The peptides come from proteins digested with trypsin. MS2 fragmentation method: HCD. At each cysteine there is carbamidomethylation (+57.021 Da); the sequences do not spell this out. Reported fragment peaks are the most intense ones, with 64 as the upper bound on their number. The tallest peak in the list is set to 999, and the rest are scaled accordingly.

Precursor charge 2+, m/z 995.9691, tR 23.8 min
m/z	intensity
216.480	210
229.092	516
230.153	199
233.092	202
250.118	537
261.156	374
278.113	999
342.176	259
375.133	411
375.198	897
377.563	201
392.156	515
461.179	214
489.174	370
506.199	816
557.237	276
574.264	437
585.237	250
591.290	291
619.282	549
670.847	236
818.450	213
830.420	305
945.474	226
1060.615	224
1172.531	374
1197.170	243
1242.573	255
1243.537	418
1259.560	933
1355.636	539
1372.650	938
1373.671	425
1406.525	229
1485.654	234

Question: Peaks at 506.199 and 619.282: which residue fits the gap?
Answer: The gap equals 113.083 and corresponds to leucine or isoleucine (L/I), which has a residue mass of 113.084.

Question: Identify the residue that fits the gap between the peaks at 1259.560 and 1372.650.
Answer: Spacing 113.090 -> leucine or isoleucine (L/I), residue mass 113.084.

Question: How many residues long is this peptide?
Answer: 17 residues.

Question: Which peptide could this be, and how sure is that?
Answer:
1. NYNNILSNNNNNNINNK (0.99)

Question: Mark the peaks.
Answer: 229.092 internal NN, 250.118 a2, 261.156 y2, 278.113 b2, 342.176 internal NNI, 375.133 b3-NH3, 375.198 y3, 392.156 b3, 489.174 b4-NH3, 506.199 b4, 591.290 a5, 619.282 b5, 830.420 y7, 1172.531 y10, 1259.560 y11, 1355.636 y12-NH3, 1372.650 y12, 1485.654 b13-H2O